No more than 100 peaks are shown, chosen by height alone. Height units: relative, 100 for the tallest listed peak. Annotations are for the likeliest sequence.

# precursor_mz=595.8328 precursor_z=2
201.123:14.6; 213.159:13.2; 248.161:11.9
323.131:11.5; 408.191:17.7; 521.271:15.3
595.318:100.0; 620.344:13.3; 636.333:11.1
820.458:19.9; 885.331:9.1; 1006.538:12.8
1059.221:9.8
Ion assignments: 248.161 (y_2 +TK), 408.191 (y_3 +C[Carbamidomethyl]), 521.271 (y_4 +I), 620.344 (y_5 +V), 820.458 (y_7 +SI), 1006.538 (y_8 +W), 201.123 (int. SI), 213.159 (int. IV)
Candidate peptides:
- IAWSIVIC[Carbamidomethyl]TK - confident
Modified residues: carbamidomethylation on C8 | Molecular formula: C55H91N13O14S | Calculated monoisotopic mass: 1189.6529 Da | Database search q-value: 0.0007

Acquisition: Species in the dataset: Synechococcus sp. and Picosynechococcus sp. PCC 7002. Conditions of this sample: strain: PCC 7002; material: cells; medium: A+ medium, 37 °C, continuous light; treatment: biotin-phenol 2.5 mM 30 min then H2O2 10 mM 1 min (APEX2 labelling); extract: streptavidin enrichment of biotinylated proteins, on-bead trypsin digest. The proteins were cleaved with trypsin. Tandem mass spectra were obtained on Q Exactive HF-X. Charge deconvolution was applied to those fragments whose charge was readable.